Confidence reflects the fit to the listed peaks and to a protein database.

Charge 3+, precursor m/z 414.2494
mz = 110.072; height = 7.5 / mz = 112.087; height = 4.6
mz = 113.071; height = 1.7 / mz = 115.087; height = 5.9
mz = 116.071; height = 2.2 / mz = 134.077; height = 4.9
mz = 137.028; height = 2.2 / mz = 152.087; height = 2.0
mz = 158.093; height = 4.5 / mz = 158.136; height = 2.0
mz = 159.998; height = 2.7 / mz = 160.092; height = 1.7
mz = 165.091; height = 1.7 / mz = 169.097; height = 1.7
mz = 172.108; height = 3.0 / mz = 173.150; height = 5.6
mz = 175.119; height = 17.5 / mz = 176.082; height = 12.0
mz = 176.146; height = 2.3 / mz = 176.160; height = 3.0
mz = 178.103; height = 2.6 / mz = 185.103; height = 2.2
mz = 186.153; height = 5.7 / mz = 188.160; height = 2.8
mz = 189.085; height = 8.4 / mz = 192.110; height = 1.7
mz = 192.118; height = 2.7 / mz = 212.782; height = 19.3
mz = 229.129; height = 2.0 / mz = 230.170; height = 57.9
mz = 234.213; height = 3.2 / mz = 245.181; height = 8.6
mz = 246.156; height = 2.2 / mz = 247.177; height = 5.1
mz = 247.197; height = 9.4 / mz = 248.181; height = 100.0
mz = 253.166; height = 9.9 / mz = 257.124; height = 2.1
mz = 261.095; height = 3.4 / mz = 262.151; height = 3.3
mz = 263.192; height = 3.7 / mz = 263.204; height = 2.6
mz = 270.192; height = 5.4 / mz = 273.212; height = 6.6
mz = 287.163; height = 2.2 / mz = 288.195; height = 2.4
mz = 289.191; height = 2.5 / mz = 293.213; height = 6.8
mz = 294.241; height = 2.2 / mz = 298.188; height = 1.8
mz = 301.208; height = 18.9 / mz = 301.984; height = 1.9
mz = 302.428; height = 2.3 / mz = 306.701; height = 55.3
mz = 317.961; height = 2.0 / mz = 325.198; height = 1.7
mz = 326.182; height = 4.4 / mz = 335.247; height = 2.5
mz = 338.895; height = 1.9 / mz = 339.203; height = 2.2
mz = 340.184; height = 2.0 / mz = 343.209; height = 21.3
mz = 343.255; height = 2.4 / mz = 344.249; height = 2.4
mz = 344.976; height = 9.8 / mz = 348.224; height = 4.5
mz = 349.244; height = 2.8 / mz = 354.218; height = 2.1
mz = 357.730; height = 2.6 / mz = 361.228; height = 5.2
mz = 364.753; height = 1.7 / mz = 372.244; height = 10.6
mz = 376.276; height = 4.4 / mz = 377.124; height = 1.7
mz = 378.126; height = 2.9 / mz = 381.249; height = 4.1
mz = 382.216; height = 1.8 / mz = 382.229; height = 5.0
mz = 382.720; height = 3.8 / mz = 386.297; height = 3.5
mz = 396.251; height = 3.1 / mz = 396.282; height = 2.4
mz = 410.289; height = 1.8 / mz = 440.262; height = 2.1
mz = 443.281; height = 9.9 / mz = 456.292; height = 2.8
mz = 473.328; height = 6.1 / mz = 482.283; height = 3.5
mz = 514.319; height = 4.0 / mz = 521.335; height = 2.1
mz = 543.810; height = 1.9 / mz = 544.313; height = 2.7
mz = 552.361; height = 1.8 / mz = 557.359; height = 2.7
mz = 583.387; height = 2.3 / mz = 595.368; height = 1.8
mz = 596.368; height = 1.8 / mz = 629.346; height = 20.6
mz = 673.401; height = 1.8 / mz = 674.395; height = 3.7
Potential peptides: {"[TMT6plex]-AAAADLRPAR": "99%"}
Formula: C50[13C]4H94N17[15N]O15 | Backbone bonds with an ion: 8 of 9 | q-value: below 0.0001 | Precursor neutral mass: 1239.726 Da | Stretches of unproven order: L6-R7
Fragment annotation: 112.087 is imm(R-NH3) | 158.093 is y1-NH3+ | 172.108 is y3++ | 175.119 is y1+ | 229.129 is y2-NH3+ | 230.170 is whole tag | 246.156 is y2+ | 273.212 is a1+ | 298.188 is y5-NH3++ | 301.208 is b1+ | 306.701 is y5++ | 325.198 is y3-H2O+ | 326.182 is y3-NH3+ | 343.209 is y3+ | 344.249 is a2+ | 372.244 is b2+ | 443.281 is b3+ | 482.283 is y4-NH3+ | 514.319 is b4+ | 595.368 is y5-NH3+ | 629.346 is b5+

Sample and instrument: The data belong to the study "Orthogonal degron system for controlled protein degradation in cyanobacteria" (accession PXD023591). The sample was taken from Synechococcus elongatus PCC 7942 = FACHB-805. The sample: strain: PCC 7942; method: TMT labelling, nanoLC-MS/MS Q Exactive HF-X, HCD DDA; mixed conditions: uninduced, 2 h induced, 4 h induced degron system (3 replicates each). Digestion was done with trypsin.